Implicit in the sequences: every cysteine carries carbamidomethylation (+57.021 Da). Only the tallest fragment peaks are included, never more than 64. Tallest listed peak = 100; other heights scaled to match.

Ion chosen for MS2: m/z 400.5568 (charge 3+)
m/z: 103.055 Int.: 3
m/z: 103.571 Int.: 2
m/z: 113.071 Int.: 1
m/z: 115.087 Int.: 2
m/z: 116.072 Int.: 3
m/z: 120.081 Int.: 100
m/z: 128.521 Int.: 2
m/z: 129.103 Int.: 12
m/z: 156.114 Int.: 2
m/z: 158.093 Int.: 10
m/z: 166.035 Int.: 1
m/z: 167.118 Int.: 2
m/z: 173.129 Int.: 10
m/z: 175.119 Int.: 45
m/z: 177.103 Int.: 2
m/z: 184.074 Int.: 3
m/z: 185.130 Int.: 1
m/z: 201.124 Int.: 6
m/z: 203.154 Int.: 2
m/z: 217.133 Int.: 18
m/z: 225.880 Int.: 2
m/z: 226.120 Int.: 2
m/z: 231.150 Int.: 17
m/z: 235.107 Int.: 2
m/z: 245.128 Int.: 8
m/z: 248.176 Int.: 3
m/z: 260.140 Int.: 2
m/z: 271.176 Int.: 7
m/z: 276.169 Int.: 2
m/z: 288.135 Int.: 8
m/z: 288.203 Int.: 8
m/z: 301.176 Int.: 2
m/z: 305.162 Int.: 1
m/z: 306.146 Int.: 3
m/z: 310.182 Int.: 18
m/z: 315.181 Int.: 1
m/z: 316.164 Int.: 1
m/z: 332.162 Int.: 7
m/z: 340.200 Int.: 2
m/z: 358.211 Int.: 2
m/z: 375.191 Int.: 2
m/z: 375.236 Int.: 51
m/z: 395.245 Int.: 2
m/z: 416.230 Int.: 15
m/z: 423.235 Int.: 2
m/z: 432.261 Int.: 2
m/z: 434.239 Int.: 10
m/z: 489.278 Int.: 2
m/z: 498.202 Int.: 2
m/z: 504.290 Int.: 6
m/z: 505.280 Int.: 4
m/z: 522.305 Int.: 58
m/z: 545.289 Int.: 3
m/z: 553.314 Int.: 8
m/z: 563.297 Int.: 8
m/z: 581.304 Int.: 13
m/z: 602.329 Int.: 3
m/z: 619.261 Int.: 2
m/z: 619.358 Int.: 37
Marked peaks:
y1 +R: 175.119
y2 +L: 288.203
y3 +S: 375.236
y4 +F: 522.305
y5 +P: 619.358
y5++: 310.182
b2 +KF: 276.169
b4 +GT: 434.239
b5 +F: 581.304
y1-NH3: 158.093
y2-NH3: 271.176
y3-NH3: 358.211
y4-H2O: 504.290
y4-NH3: 505.280
y5-NH3: 602.329
y5-H2O++: 301.176
b3-H2O: 315.181
b3-NH3: 316.164
b4-H2O: 416.230
b5-H2O: 563.297
a2: 248.176
a5: 553.314
internal SL-CO: 173.129
internal SL: 201.124
internal FP-CO: 217.133
internal FS: 235.107
internal FP: 245.128
internal FGT-H2O: 288.135
internal FGT: 306.146
internal PFS: 332.162
Imm-F: 120.081
Proposed peptides:
1. KFGTFPFSLR, 99%
Monoisotopic mass: 1198.6499 Da; Backbone bonds with an ion: 7 of 9; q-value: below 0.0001; Taxon: Neurospora crassa; Observed mass: 1198.649 Da; Stretches of unproven order: K1-F2, G3-T4

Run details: The sample derives from Neurospora crassa. Experimental condition: strain: FGSC 2489; genotype: wild type; medium: Vogel's salts, pre-grown on 2% sucrose; treatment: D-xylose; dose: 2 mM; time: 2 minute. The protease here was trypsin. Measurements were performed with Q Exactive as the instrument.